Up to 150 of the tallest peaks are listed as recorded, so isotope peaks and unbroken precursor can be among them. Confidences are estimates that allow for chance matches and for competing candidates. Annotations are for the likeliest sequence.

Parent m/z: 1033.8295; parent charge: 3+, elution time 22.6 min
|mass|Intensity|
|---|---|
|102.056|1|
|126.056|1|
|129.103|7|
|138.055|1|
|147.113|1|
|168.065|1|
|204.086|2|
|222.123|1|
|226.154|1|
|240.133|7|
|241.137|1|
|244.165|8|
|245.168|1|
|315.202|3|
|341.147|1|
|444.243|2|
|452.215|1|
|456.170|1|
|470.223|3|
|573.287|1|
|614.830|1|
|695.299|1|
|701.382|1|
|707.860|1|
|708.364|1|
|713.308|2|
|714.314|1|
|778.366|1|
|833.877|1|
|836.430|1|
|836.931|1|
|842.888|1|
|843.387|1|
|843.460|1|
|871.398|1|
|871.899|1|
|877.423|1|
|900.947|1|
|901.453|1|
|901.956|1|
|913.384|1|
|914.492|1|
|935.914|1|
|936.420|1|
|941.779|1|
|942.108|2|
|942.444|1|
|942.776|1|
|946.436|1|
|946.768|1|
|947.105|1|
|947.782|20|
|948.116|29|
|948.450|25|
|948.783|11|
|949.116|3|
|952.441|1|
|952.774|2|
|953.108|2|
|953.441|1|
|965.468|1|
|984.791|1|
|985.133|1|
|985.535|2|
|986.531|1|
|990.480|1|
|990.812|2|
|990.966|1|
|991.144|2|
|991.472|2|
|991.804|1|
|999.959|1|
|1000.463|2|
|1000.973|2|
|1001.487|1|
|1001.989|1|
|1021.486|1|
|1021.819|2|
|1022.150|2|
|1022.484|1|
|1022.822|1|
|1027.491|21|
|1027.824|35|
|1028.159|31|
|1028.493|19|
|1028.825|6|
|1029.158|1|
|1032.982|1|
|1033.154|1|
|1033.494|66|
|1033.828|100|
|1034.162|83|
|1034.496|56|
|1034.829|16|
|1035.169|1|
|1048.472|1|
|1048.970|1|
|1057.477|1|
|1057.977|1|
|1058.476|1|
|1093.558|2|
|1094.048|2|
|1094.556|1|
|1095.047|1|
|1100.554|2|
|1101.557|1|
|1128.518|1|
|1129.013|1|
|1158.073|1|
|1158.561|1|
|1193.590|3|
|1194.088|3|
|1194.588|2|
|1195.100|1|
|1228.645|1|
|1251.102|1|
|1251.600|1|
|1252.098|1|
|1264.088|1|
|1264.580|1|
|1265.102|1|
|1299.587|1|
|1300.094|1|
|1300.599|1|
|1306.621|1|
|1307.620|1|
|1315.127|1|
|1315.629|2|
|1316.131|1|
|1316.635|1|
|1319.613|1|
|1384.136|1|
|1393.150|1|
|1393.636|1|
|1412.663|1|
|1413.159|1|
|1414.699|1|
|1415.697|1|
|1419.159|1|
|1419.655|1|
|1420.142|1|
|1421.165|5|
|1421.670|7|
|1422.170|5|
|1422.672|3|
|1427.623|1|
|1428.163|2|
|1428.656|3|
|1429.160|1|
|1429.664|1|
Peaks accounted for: 147.113 y1 +K, 244.165 y2 +P, 315.202 y3 +A, 444.243 y4 +E, 573.287 y5 +E, 701.382 y6 +K, 843.460 y8 +AA, 914.492 y9 +A, 985.535 y10 +A, 1100.554 y11 +D, 1228.645 y12 +K, 614.830 y12^2, 1414.699 y14 +GE, 707.860 y14^2, 836.430 y16^2 +KE, 900.947 y17^2 +E, 965.468 y18^2 +E, 1093.558 y21^2 +GKA, 1158.073 y22^2 +E, 1193.590 y23^2 +A, 1251.102 y24^2 +D, 1315.127 y25^2 +Q, 1421.165 y27^2 +PD, 947.782 y27^3, 990.480 y28^3 +K, 470.223 b4, 713.308 b6 +QD, 913.384 b8 +AE, 1427.623 b13, 778.366 b14^2 +K, 842.888 b15^2 +E, 871.398 b16^2 +G, 935.914 b17^2 +E, 999.959 b18^2 +K, 1057.477 b19^2 +D, 1128.518 b21^2 +AA, 1428.163 b27^2, 129.103 y1-H2O, 226.154 y2-H2O, 1306.621 y25-NH3^2, 1412.663 y27-NH3^2, 240.133 b2-H2O, 452.215 b4-H2O, 695.299 b6-H2O, 833.877 b15-H2O^2, 990.966 b18-H2O^2, 1048.472 b19-H2O^2, 1319.613 b25-NH3^2, 1384.136 b26-NH3^2, 1419.159 b27-H2O^2, 1419.655 b27-NH3^2, 102.056 a1, 1027.491 p-H2O^3, 1033.494 p^3, 341.147 PDQ internal, 456.170 PDQD internal, 241.137 b2-H2O 13C, 245.168 y2 13C, 708.364 y14^2 13C, 714.314 b6 13C, 836.931 y16^2 13C, 843.387 b15^2 13C, 871.899 b16^2 13C, 901.453 y17^2 13C, 901.956 y17^2 13C2, 936.420 b17^2 13C, 948.116 y27^3 13C, 948.450 y27^3 13C2, 948.783 y27^3 13C3, 986.531 y10 13C, 990.812 y28^3 13C, 991.144 y28^3 13C2, 991.472 y28^3 13C3, 1000.463 b18^2 13C, 1000.973 b18^2 13C2, 1027.824 p-H2O^3 13C, 1028.159 p-H2O^3 13C2, 1028.493 p-H2O^3 13C3, 1033.828 p^3 13C, 1034.162 p^3 13C2, 1034.496 p^3 13C3, 1048.970 b19-H2O^2 13C, 1057.977 b19^2 13C, 1058.476 b19^2 13C2, 1101.557 y11 13C, 1129.013 b21^2 13C, 1194.088 y23^2 13C, 1194.588 y23^2 13C2, 1251.600 y24^2 13C, 1252.098 y24^2 13C2, 1315.629 y25^2 13C, 1316.131 y25^2 13C2, 1316.635 y25^2 13C3, 1413.159 y27-NH3^2 13C, 1415.697 y14 13C, 1421.670 y27^2 13C, 1422.170 y27^2 13C2, 1422.672 y27^2 13C3, 1428.656 b27^2 13C, 1429.160 b27^2 13C2, 1429.664 b27^2 13C3
Suggested sequence: EKPDQDAEGKAEEKEGEKDAAAAKEEAPK picked at isotope +1
Posterior probability: 0.90
Alternatives: -
Modified residues: none
Elemental formula: C128H208N36O53
Backbone bonds with an ion: 24 of 28
From protein: Brain acid soluble protein 1 (BASP1, P80723)
Protein's organism: Homo sapiens
Precursor neutral mass: 3098.467 Da (M+1 peak)
Order not shown by the fragments: P3-D4, G9-A11

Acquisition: Sample source (organism): Homo sapiens. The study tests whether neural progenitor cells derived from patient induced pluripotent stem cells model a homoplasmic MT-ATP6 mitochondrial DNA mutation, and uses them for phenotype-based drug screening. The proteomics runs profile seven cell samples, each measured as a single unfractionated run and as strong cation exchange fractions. Sample conditions: method: strong cation exchange fractionation; extract: strong cation exchange peptide fraction; fraction: SCX fraction 4. Digested with trypsin. Tandem mass spectra were obtained by HCD.